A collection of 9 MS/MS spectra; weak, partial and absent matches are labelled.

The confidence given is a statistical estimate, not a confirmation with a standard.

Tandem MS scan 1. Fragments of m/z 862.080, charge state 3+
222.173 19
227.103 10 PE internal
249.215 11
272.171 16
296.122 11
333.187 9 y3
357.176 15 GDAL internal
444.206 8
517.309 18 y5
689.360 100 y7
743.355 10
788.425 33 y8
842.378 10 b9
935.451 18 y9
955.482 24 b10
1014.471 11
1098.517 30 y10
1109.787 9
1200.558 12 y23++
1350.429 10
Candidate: AILN[Deamidated]GEGDALPESAFYM[Oxidation]VGDLASAR
Match confidence: 0.75
Alternatives: another sequence or form (prob. 0.25)

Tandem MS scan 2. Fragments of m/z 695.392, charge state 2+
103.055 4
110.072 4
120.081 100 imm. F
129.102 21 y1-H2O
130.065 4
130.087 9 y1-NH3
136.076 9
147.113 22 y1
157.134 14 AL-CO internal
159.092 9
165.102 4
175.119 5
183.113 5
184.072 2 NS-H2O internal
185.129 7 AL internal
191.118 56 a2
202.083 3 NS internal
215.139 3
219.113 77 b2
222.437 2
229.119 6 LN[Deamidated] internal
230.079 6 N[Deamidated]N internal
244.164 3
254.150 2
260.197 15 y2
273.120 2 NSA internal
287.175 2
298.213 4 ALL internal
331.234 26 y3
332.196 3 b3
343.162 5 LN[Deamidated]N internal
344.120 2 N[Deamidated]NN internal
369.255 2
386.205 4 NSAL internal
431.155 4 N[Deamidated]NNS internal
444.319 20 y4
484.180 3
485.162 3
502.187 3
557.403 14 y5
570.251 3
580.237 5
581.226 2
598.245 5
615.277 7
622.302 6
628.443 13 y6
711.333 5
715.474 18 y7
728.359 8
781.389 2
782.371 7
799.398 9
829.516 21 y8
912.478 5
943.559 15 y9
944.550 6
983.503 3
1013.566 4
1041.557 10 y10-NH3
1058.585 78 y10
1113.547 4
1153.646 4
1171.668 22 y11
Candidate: FALN[Deamidated]NNSALLALK
Match confidence: 0.85
Alternatives: FALNN[Deamidated]NSALLALK (prob. 0.15)
Positional isomers that this scan does not fully resolve.

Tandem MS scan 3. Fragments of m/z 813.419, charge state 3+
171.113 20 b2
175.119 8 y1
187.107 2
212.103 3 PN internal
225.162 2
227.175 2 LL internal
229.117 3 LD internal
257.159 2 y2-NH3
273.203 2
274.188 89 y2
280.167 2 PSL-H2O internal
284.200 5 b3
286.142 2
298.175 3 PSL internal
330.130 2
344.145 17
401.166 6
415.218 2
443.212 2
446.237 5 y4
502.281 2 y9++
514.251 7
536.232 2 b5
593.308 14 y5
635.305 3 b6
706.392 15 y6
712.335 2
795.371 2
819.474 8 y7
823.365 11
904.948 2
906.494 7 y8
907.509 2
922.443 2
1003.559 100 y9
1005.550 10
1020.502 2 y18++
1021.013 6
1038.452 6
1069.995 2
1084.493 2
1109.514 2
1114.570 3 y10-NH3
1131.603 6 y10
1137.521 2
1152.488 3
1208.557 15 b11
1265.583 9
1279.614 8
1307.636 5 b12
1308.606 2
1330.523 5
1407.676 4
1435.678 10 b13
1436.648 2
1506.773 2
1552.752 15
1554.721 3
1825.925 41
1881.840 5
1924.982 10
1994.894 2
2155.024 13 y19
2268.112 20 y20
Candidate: AVLDDVPNFTNVQPSLLFGDVR + a sodium ion in place of a proton (+21.982 Da) (site open)
Match confidence: 0.90

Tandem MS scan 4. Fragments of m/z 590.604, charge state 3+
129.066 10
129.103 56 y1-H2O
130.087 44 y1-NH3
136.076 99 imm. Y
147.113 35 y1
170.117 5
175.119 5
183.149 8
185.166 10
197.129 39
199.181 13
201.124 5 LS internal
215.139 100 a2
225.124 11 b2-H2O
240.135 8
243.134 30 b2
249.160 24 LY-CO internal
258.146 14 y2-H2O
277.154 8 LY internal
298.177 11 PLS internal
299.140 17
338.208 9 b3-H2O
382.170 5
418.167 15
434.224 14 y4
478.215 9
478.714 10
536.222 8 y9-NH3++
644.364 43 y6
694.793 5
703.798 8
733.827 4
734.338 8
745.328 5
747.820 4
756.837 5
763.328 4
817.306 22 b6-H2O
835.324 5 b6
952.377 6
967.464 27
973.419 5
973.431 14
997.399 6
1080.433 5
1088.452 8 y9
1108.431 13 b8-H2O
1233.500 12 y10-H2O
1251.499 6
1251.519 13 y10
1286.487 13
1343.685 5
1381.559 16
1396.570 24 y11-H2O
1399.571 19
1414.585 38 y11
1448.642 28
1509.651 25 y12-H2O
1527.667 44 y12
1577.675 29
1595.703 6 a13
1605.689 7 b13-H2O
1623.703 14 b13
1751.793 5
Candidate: ELLYYDYQPLSAEK plus a calcium ion in place of two protons (+37.947 Da), site not determined
Match confidence: 0.90

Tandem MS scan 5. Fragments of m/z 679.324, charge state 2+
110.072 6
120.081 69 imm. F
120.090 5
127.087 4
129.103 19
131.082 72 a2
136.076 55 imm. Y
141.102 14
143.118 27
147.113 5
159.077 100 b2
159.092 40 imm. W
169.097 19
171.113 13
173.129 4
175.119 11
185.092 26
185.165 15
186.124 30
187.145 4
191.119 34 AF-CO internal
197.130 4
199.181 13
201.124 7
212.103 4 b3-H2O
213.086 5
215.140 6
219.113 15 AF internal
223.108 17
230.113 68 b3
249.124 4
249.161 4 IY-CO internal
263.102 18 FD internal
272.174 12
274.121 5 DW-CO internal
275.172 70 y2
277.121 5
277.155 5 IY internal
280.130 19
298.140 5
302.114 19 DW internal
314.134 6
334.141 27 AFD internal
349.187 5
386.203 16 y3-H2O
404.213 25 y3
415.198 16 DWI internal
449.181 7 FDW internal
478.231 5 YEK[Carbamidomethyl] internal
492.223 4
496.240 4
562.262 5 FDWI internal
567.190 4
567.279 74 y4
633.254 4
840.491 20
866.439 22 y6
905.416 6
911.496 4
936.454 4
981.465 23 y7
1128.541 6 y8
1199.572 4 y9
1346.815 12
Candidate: SAAFDWIYEK[Carbamidomethyl]A
Match confidence: 0.70
Alternatives: another sequence or form (prob. 0.30)

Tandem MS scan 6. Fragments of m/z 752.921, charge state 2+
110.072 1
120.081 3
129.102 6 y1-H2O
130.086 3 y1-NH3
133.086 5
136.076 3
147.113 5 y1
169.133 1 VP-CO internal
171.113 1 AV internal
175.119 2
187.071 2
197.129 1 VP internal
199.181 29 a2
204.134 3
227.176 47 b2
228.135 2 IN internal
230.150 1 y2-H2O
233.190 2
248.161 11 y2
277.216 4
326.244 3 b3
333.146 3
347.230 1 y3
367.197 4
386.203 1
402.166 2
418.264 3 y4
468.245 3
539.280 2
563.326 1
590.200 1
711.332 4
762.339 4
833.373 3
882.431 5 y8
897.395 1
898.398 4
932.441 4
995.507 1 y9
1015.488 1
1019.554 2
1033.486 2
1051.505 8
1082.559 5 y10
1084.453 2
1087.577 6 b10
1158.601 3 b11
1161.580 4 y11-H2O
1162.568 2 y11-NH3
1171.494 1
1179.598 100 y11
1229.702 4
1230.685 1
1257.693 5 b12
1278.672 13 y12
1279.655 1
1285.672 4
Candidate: LLVPSINVNDAVTK plus a sodium ion in place of a proton (+21.982 Da), site not determined
Match confidence: 0.90

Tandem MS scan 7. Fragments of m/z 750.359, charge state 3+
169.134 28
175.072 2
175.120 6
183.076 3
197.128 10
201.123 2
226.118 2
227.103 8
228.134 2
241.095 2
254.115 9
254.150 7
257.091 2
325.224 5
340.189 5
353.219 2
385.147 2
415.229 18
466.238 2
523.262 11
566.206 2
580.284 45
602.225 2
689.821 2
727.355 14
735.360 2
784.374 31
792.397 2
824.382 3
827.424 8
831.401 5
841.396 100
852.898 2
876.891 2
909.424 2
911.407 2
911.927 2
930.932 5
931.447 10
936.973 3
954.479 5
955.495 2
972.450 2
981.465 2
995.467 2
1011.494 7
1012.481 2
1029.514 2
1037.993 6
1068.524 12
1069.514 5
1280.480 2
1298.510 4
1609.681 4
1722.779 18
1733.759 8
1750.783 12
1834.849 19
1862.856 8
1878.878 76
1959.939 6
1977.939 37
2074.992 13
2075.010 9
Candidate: no confident match

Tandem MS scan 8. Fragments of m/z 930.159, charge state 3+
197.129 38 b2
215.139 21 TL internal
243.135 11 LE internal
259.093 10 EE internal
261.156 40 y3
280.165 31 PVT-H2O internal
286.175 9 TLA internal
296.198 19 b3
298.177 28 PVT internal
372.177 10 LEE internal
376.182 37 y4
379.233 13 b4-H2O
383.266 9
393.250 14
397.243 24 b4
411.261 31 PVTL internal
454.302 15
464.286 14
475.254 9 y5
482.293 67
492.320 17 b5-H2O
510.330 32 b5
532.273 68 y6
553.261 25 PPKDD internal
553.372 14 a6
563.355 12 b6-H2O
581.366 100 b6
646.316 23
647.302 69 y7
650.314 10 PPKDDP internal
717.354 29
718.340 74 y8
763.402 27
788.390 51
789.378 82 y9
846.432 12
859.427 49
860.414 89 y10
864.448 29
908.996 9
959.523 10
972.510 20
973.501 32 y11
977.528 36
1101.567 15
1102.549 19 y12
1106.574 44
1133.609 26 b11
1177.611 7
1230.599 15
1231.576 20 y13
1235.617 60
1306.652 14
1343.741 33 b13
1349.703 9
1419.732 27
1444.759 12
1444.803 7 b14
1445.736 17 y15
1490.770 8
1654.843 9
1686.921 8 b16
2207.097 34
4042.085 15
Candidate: VPVTLAPPKDDPITLEELAAAN[Deamidated]GVDGGK
Match confidence: 0.80
Alternatives: another sequence or form (prob. 0.20)

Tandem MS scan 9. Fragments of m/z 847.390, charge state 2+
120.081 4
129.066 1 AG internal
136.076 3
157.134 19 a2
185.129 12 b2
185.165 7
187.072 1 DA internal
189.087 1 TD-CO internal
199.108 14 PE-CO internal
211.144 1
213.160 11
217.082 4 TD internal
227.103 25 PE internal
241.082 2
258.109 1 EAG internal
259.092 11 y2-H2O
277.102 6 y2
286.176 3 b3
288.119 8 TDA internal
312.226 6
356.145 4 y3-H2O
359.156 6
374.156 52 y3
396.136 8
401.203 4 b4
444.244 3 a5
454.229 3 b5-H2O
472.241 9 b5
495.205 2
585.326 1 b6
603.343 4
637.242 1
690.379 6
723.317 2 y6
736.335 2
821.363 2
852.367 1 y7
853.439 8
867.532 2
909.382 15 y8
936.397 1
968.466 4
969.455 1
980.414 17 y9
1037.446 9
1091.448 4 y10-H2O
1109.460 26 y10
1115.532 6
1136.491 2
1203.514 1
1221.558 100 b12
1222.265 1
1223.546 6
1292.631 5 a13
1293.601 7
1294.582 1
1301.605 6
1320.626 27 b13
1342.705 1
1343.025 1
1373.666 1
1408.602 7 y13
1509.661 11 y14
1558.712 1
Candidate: AITDAIEAGELDVPEE plus a sodium ion in place of a proton (+21.982 Da), site not determined
Match confidence: 0.90

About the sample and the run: Origin (species): Verticillium dahliae JR2. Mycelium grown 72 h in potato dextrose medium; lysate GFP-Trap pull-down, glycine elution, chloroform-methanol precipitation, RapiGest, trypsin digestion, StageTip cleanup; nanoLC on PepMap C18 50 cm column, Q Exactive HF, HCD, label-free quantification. The digesting enzyme was trypsin. Instrument | Q Exactive HF. Multiply charged fragments may be listed at their singly charged m/z, since the data were charge-deconvoluted.